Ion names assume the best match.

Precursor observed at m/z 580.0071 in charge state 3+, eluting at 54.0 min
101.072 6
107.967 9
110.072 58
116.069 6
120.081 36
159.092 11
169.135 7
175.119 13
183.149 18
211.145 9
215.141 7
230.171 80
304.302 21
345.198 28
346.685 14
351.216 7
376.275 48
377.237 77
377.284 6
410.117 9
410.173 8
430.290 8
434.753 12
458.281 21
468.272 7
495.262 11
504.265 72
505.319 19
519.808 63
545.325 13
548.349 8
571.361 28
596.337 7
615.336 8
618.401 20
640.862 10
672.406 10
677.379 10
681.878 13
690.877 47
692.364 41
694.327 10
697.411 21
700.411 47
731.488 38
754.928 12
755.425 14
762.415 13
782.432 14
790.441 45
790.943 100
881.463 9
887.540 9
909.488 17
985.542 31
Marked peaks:
376.275 → y1
505.319 → y2
618.401 → y3
731.488 → y4
434.753 → y5 2+
519.808 → y7 2+
640.862 → y9 2+
697.411 → y10 2+
345.198 → b1
458.281 → b2
571.361 → b3
700.411 → b4
430.290 → a2
230.171 → tag ion
Candidate peptides:
* (tmt)-DLLEVADILEK(tmt) plus a sodium ion in place of a proton (+21.982 Da), site not determined, probability 90%
Taxon: Rattus norvegicus
Observed mass: 1736.999 Da

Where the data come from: Sample source (organism): Rattus norvegicus. The sample: material: adenohypophysis; multiplexed conditions: negative control and GnRH (gonadorelin) treated. enzyme=trypsin. These are HCD spectra acquired on Q Exactive HF.